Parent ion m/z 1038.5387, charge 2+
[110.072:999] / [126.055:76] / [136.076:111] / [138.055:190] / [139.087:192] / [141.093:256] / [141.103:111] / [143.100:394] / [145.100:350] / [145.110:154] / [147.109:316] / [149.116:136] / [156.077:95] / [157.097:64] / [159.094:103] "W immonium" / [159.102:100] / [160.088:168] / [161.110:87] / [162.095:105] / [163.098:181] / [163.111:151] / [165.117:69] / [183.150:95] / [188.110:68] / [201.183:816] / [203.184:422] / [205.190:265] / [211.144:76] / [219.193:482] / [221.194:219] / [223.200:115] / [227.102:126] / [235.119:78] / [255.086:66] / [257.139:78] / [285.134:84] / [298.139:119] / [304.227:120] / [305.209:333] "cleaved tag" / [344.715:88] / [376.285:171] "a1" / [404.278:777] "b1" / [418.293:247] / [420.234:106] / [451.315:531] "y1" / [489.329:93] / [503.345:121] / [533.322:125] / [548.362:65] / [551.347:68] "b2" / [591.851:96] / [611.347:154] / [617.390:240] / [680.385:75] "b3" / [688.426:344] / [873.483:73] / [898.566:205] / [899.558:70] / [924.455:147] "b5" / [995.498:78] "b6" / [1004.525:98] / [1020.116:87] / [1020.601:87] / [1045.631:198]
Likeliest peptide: (itraq8)-VFEEDALSWEDK(itraq8), high, 99%
Calculated monoisotopic mass: 2075.0673 Da; Bonds covered: 6 of 11; Organism: Homo sapiens; Observed mass: 2075.063 Da

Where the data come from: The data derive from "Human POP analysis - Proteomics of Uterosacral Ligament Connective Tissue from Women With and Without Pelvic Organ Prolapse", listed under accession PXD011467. The sample was sourced from Homo sapiens. Experimental condition: material: uterosacral ligament connective tissue. Digested with trypsin. MS instrument: Q Exactive.